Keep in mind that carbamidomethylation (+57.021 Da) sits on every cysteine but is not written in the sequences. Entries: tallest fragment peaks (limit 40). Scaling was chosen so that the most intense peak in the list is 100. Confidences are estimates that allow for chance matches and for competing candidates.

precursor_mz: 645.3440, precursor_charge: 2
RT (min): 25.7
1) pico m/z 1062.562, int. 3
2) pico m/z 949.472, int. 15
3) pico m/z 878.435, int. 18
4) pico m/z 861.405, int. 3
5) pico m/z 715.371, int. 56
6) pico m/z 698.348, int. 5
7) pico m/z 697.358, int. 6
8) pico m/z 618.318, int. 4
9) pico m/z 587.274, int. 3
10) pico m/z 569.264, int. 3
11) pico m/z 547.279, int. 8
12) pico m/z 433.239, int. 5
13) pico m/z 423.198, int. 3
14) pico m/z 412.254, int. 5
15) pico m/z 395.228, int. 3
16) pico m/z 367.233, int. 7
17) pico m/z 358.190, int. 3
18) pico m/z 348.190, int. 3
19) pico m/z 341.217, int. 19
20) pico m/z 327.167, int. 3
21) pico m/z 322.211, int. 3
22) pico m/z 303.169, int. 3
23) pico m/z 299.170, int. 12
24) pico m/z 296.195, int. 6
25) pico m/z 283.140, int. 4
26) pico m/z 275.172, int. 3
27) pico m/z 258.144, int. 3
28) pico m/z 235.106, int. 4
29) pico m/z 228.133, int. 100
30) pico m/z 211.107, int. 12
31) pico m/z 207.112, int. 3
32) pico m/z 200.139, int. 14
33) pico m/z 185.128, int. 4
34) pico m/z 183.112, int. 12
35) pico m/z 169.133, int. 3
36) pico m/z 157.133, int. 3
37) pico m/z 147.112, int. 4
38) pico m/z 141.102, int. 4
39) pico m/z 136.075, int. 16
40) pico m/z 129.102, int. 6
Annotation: y1 +K (147.112), y2 +Q (275.172), y4 +GT (433.239), y5 +N (547.279), y6 +A (618.318), y7 +P (715.371), y7^2 (358.190), y8 +Y (878.435), y9 +A (949.472), y10 +I (1062.562), b2 +LN (228.133), b3 +I (341.217), b4 +A (412.254), y1-18 (129.102), y2-17 (258.144), y7-18 (697.358), y7-17 (698.348), y8-17 (861.405), b2-17 (211.107), b4-17 (395.228), a2 (200.139), internal IA-28 (157.133), internal IA (185.128), internal AY-28 (207.112), internal AY (235.106), internal PAN (283.140), internal NIA (299.170), internal IAY (348.190), internal PANGTQ (569.264), Y immonium (136.075)
Proposed peptide: LNIAYPANGTQK
Confidence: confident
Molecular formula: C57H92N16O18
Calculated monoisotopic mass: 1288.6776 Da
Precursor mass error: -3.2 ppm
Bond coverage: 9 of 11
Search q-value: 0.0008
Neutral mass: 1288.673 Da

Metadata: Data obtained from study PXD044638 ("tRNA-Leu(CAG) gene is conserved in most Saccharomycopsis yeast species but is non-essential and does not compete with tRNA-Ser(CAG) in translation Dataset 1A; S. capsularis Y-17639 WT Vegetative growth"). Material from Saccharomycopsis capsularis was analysed. Recorded for this sample: strain: NRRL Y-17639; genotype: wild type; material: cells; medium: YPD agar; time: vegetative growth, 3 days. Protease: trypsin. Instrument and fragmentation method: Q Exactive, HCD.